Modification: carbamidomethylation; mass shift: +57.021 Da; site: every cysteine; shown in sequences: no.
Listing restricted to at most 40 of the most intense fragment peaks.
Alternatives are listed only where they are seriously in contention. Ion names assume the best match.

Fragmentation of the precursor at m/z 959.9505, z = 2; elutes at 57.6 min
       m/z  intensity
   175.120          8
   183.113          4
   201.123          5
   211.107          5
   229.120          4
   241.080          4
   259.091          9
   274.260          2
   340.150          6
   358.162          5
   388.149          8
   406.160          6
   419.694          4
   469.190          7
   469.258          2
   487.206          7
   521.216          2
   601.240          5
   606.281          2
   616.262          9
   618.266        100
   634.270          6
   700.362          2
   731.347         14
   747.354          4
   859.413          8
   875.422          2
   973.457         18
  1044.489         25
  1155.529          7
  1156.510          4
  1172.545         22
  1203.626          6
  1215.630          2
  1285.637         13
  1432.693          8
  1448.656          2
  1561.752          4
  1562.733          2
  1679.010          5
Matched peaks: y1 (175.120); a2 (201.123); b2-H2O (211.107); b2 (229.120); b3-H2O (340.150); b3 (358.162); int. EEF-H2O (388.149); int. EEF (406.160); b4-H2O (469.190); b4 (487.206); y4 (521.216); y5-NH3 (601.240); a5 (606.281); b5-H2O (616.262); y5 (618.266); b5 (634.270); y6 (731.347); b6 (747.354); y7 (859.413); b7 (875.422); y8 (973.457); y9 (1044.489); y10-NH3 (1155.529); y10 (1172.545); y11 (1285.637); y12 (1432.693); y13 (1561.752)
Sequences that fit:
#1 EVEEFLQANQIPGCER	0.99
Mods: only the fixed ones
Molecular formula: C81H127N23O29S
Mass error: -1.4 ppm
Backbone bonds with an ion: 12 of 15
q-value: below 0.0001
Neutral mass: 1917.886 Da

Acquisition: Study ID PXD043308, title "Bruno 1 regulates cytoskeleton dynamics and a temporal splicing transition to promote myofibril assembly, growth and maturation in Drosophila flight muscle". organism=Drosophila melanogaster. Proteins were subjected to digestion with trypsin. The instrument in this experiment was Q Exactive HF; ions were fragmented by HCD.